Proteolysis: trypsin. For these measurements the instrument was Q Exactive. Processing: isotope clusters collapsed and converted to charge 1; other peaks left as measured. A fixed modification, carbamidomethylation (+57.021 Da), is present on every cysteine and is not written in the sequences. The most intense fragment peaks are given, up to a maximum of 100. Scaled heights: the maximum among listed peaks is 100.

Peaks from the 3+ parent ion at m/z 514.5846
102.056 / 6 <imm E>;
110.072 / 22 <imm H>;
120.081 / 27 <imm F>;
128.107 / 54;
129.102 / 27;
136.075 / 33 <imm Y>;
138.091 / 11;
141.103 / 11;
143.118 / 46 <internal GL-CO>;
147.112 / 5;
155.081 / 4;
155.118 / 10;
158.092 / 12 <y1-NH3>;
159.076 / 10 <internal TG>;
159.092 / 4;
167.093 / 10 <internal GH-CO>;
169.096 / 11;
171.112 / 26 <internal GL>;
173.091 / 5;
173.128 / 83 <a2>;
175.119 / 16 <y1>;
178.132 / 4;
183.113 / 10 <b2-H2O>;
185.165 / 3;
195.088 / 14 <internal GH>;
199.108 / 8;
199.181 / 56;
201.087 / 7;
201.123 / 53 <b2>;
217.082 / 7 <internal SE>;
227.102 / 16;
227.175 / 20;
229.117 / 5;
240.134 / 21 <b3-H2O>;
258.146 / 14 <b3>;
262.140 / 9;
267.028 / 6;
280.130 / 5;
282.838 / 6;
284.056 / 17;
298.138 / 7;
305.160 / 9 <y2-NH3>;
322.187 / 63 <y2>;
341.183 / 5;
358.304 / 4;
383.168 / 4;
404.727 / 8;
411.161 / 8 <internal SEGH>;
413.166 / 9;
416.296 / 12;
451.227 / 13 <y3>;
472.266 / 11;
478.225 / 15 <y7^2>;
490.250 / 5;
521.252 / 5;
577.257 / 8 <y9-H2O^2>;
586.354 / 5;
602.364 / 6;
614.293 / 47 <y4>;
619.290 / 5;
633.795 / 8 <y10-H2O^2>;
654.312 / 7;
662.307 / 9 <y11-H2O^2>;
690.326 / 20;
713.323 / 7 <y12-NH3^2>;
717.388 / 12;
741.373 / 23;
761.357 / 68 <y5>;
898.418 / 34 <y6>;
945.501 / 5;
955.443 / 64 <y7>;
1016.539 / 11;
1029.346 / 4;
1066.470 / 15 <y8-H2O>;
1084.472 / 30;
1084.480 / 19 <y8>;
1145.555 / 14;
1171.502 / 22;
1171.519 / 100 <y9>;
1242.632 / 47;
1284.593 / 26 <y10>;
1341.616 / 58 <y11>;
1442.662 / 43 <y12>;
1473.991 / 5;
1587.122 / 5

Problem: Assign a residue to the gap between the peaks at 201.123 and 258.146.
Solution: The match is glycine (G): gap 57.023, residue mass 57.021.

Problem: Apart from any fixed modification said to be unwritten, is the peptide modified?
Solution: None.

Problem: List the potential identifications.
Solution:
  VTGLSEGHFYEFR - 99%